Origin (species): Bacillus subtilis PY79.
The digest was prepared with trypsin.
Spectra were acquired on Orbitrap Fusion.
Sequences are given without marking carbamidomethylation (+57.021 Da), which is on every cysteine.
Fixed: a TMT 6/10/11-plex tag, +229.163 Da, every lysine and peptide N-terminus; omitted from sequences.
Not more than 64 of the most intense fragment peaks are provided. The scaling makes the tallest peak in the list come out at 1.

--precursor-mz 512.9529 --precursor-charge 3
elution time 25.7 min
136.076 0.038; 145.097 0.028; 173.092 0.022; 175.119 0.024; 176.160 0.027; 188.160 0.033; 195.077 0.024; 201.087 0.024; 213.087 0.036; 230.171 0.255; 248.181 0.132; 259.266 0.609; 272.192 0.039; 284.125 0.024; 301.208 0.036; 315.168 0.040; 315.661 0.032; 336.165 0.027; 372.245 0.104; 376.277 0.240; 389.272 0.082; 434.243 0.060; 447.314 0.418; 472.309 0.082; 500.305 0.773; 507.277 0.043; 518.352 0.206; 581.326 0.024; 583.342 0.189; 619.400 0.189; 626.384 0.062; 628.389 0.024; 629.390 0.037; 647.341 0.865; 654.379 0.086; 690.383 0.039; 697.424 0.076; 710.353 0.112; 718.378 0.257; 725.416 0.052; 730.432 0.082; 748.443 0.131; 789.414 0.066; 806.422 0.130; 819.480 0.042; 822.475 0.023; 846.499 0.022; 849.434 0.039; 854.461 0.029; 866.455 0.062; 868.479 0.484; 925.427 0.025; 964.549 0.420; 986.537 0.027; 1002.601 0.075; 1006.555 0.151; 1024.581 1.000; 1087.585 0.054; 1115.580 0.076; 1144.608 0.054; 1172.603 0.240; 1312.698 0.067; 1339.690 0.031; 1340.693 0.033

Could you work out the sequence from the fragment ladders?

Precursor m/z = 512.9529, charge = 3+, neutral mass = 1535.837 Da.

Reading from the C-terminal end, the y series starts at water plus a proton (19.018):
y1 376.277: +357.259 = K(+229.16)
y2 447.314: +71.037 = A
y3 518.352: +71.038 = A
y4 619.400: +101.048 = T
y5 748.443: +129.043 = E
y6 819.480: +71.037 = A
Gap between the last y ion and the whole peptide (MH+): 717.36 = an unresolved gap

Reading the b ions from the N-terminus, with a proton (1.007) as the start:
b1 301.208: +300.201 = A with the terminal +229.16
b2 372.245: +71.037 = A
b3 500.305: +128.060 = Q
b4 647.341: +147.036 = M(+15.99)
b5 718.378: +71.037 = A
b6 789.414: +71.036 = A

The matching sequence is AAQM(+15.99)AAETAAK, which has a calculated mass of 1535.838 Da.

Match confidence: 99%
Fragment ions: 647.341 b4, 500.305 b3, 447.314 y2, 718.378 b5, 230.171 intact tag, 376.277 y1, 518.352 y3, 583.342 b4-CH4SO, 619.400 y4, 748.443 y5, 372.245 b2, 654.379 b5-CH4SO, 730.432 y5-H2O, 472.309 a3, 789.414 b6, 725.416 b6-CH4SO, 507.277 parent-NH3 3+, 819.480 y6, 690.383 a5, 301.208 b1, 854.461 b7-CH4SO